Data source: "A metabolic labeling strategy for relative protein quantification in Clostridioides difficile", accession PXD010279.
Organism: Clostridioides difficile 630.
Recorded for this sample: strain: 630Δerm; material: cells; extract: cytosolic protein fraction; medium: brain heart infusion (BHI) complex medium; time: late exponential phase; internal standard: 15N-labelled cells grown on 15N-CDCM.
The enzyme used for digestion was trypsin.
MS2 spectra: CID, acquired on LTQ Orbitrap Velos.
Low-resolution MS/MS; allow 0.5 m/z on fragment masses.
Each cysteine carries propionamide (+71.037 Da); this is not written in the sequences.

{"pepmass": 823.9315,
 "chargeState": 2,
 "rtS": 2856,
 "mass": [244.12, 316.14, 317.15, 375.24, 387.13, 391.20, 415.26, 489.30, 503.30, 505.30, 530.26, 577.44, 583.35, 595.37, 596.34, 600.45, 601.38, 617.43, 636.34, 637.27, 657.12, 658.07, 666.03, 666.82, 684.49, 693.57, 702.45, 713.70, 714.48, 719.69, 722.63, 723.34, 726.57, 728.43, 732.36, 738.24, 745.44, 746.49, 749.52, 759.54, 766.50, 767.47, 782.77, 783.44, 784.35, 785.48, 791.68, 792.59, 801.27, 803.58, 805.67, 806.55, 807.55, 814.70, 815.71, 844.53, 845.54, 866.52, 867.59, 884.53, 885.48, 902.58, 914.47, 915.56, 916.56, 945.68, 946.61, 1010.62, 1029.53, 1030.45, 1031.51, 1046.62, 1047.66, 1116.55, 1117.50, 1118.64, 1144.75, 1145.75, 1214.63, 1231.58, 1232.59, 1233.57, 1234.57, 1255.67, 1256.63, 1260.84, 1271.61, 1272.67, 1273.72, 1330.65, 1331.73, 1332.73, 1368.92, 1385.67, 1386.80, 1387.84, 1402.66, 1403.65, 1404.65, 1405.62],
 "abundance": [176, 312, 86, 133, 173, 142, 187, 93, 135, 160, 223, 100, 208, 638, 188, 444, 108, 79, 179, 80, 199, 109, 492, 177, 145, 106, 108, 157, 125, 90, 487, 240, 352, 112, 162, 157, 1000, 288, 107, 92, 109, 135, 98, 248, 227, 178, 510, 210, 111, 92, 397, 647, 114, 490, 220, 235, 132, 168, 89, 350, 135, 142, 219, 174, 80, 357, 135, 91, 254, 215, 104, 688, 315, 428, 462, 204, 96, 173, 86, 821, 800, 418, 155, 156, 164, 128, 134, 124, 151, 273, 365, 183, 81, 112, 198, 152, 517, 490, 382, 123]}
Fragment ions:
503.30 → y(4)
745.44 → y(6) +NQ
844.53 → y(7) +V
945.68 → y(8) +T
1046.62 → y(9) +T
1145.75 → y(10) +V
1260.84 → y(11) +D
738.24 → y(13)^2 +LT
387.13 → b(4)
702.45 → b(7) +DVT
803.58 → b(8) +T
902.58 → b(9) +V
1144.75 → b(11) +NQ
1273.72 → b(12) +E
1386.80 → b(13) +I
728.43 → y(6)-NH3
1029.53 → y(9)-NH3
583.35 → b(6)-H2O
684.49 → b(7)-H2O
884.53 → b(9)-H2O
1255.67 → b(12)-H2O
1256.63 → b(12)-NH3
814.70 → p-H2O^2
746.49 → y(6) M+1
845.54 → y(7) M+1
885.48 → b(9)-H2O M+1
946.61 → y(8) M+1
1047.66 → y(9) M+1
1387.84 → b(13) M+1
Candidate: ATLTDVTTVNQEINK
Reliability: 98%
Other candidates: nothing close
Precursor mass error: -2.3 ppm
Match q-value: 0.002
Taxon: Clostridioides difficile
Neutral mass: 1645.848 Da